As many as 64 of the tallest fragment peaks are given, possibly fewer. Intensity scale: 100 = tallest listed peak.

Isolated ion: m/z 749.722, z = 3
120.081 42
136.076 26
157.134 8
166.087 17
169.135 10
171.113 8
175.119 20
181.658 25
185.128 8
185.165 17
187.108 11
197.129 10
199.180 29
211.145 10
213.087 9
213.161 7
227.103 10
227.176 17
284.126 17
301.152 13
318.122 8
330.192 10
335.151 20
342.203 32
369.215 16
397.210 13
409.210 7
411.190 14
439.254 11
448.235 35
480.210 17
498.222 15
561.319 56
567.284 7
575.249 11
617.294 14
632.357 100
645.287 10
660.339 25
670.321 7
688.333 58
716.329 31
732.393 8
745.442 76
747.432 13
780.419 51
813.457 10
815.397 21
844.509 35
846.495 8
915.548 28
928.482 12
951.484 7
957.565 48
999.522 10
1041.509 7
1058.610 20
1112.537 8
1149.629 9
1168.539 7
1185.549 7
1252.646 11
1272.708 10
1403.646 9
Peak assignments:
  175.12 y1 +R
  335.15 y2 +C(+57.02)
  448.24 y3 +L
  561.32 y4 +L
  632.36 y5 +A
  745.44 y6 +L
  844.51 y7 +V
  915.55 y8 +A
  780.42 y14++
  575.25 b6
  688.33 b7 +I
  1185.55 b12
  1403.65 b14 +FA
  318.12 y2-NH3
  670.32 b7-H2O
  660.34 a7
  157.13 int. LA-CO
  171.11 int. GI
  185.13 int. LA
  185.17 int. VL-CO
  199.18 int. LL-CO
  211.15 int. IP
  213.16 int. VL
  227.10 int. PE
  227.18 int. LL
  284.13 int. PEG
  397.21 int. PEGI
  411.19 int. PPTD
  498.22 int. PPTDS
  645.29 int. PPTDSF
  120.08 imm(F)
  136.08 imm(Y)
Putative peptide: AGYPEGIPPTDSFAVLALLC(+57.02)R
Reliability: near certain, 99%
Bonds covered: 11 of 20 | Protein: Conserved protein (Rv0543c, O06409) | Neutral mass: 2246.144 Da | Residues whose order the peaks leave open: A1-G6, P8-S12

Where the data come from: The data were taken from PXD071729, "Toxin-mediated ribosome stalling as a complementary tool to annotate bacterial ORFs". Derived from Mycobacterium tuberculosis H37Rv. Protein digestion was performed with trypsin. Which instrument? Orbitrap Eclipse.